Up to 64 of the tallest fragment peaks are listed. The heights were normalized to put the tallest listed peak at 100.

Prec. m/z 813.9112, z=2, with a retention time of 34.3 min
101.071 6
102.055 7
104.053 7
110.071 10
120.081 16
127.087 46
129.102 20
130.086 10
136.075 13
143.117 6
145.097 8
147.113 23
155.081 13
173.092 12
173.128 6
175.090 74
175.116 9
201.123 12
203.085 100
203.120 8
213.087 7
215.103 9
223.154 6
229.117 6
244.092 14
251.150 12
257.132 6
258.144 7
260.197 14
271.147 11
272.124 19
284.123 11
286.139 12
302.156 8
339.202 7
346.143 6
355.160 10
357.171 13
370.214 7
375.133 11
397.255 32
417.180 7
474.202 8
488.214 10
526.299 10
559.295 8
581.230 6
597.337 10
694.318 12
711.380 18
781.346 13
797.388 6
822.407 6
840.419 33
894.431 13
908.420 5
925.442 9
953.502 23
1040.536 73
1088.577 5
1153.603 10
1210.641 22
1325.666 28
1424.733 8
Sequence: AMVDGLSIENAEHIK (99%)
Modified residues: none | Elemental formula: C69H115N19O24S | Error: -0.3 ppm | Intensity explained: 67% | Bond coverage: 13 of 14 | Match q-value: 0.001 | Protein: Adenylosuccinate lyase (PCOR1329_LOCUS85455, A0ABN9YFJ4) | Order not fixed by the main ion series: A1-M2
Peak labels: 147.113 (y1) | 260.197 (y2) | 397.255 (y3) | 526.299 (y4) | 597.337 (y5) | 711.380 (y6) | 840.419 (y7) | 953.502 (y8) | 1040.536 (y9) | 1210.641 (y11) | 1325.666 (y12) | 1424.733 (y13) | 203.085 (b2) | 302.156 (b3) | 417.180 (b4) | 474.202 (b5) | 129.102 (y1-18) | 130.086 (y1-17) | 822.407 (y7-18) | 175.090 (a2) | 173.128 (internal-LS-28) | 201.123 (internal-LS) | 215.103 (internal-VD) | 223.154 (internal-HI-28) | 244.092 (internal-EN) | 251.150 (internal-HI) | 258.144 (internal-GLS) | 272.124 (internal-VDG) | 286.139 (internal-DGL) | 346.143 (internal-MVD) | 102.055 (imm E) | 104.053 (imm M) | 110.071 (imm H)

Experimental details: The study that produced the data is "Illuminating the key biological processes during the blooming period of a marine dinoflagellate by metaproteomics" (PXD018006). Organism(s): Prorocentrum donghaiense. Sample details: material: cells (field phytoplankton); setting: coastal sea, dinoflagellate bloom area; extract: tryptic peptides, high-pH reversed-phase fraction. Protease used: trypsin. How were the spectra acquired? On Q Exactive HF, using HCD.